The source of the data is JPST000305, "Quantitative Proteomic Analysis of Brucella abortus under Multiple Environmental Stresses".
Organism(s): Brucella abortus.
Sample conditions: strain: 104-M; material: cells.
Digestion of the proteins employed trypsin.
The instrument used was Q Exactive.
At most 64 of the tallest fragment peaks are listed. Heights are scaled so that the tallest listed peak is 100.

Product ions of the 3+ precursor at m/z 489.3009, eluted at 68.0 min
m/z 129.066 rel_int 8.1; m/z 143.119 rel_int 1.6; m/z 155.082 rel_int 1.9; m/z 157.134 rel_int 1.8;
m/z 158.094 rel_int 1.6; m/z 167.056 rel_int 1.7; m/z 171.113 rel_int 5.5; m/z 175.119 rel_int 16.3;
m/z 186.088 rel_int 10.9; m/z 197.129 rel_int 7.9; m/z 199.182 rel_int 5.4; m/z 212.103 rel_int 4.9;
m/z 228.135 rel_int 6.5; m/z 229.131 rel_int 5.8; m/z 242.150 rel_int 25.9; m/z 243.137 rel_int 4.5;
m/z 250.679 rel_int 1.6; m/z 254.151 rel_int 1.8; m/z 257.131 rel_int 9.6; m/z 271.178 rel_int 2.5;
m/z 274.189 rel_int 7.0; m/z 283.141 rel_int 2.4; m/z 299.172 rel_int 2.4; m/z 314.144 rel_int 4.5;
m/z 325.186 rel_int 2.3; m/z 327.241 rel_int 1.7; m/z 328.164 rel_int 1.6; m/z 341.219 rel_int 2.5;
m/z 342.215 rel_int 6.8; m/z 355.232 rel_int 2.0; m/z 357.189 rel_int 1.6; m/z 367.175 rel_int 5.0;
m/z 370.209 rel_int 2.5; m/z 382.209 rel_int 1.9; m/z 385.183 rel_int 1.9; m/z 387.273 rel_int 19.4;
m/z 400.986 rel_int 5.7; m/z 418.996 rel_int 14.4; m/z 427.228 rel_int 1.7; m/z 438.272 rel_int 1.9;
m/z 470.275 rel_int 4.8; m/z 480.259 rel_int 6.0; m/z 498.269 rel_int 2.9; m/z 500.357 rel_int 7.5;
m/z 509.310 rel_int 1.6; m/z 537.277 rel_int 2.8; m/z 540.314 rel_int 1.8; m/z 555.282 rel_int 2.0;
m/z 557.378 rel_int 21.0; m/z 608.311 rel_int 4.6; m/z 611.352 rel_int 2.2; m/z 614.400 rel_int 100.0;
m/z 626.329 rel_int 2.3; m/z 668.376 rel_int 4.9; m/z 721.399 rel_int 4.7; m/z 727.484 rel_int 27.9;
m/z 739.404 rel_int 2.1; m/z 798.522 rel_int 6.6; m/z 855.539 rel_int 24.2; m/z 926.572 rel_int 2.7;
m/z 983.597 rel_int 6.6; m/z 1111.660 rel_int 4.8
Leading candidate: GALIGAGAGALGGLLVR
Est. probability: 99%
Modifications: none | Calculated monoisotopic mass: 1464.8776 Da | Mass error: +2.2 ppm | Bond coverage: 14 of 16 | From protein: Lipoprotein, hypothetical (BruAb1_0754, Q57E09) | Residues: 43-59 | Organism: Brucella abortus | Precursor neutral mass: 1464.881 Da | Order not shown by the fragments: G1-A2, G5-A6
What each peak is: 129.066 b(2), 143.119 int IG-CO, 158.094 y(1)-NH3, 171.113 int IG, 175.119 y(1), 186.088 int GAG, 228.135 int LGG, 242.150 b(3), 250.679 y(4) 2+, 274.189 y(2), 299.172 int IGAG, 327.241 a(4), 341.219 int LGGL, 355.232 b(4), 387.273 y(3), 500.357 y(4), 540.314 b(7), 557.378 y(5), 611.352 b(8), 614.400 y(6), 668.376 b(9), 721.399 b(10)-H2O, 727.484 y(7), 739.404 b(10), 798.522 y(8), 855.539 y(9), 926.572 y(10), 983.597 y(11), 1111.660 y(13)